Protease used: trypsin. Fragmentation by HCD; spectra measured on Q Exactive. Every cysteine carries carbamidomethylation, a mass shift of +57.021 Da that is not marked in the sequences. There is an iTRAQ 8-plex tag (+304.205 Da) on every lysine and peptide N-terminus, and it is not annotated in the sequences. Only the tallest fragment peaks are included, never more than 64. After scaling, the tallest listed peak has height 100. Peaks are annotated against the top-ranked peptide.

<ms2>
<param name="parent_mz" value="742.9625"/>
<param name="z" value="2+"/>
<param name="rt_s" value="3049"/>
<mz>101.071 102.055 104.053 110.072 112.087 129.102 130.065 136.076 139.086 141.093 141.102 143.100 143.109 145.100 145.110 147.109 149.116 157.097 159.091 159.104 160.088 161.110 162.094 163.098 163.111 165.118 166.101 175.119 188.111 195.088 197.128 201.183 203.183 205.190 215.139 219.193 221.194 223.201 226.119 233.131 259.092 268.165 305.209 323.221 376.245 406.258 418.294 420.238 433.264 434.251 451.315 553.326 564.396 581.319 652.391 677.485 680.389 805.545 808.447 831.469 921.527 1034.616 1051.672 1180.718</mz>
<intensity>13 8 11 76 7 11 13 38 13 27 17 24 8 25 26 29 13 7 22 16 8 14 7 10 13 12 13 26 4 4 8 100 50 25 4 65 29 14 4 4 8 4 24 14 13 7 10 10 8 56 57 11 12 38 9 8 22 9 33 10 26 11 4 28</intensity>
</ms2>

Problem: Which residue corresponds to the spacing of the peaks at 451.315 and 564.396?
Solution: Here the gap is 113.081, a match for leucine or isoleucine (L/I) with its residue mass of 113.084.

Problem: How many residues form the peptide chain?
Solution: Residue count: 7.

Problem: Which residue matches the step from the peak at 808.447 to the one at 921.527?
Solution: For a gap of 113.080, the match is leucine or isoleucine (L/I), with residue mass 113.084.

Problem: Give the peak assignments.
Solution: 451.315 is y1, 564.396 is y2, 677.485 is y3, 805.545 is y4, 1051.672 is y6, 434.251 is b1, 581.319 is b2, 680.389 is b3, 808.447 is b4, 921.527 is b5, 1034.616 is b6, 406.258 is a1, 553.326 is a2, 652.391 is a3, 101.071 is imm(Q), 102.055 is imm(E), 305.209 is tag ion

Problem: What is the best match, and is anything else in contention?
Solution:
#1 EFVQLLK [90%]

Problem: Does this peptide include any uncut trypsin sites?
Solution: No missed cleavages.

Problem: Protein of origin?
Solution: Uncharacterized protein (PCOR1329_LOCUS54119, A0ABN9V5L0, Prorocentrum cordatum), residues 270 to 276.

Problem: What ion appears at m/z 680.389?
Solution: The signal at m/z 680.389 is annotated b3: the first 3 residues (EFV), charge 1+.

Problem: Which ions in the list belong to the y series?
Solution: y1, y2, y3, y4 and y6.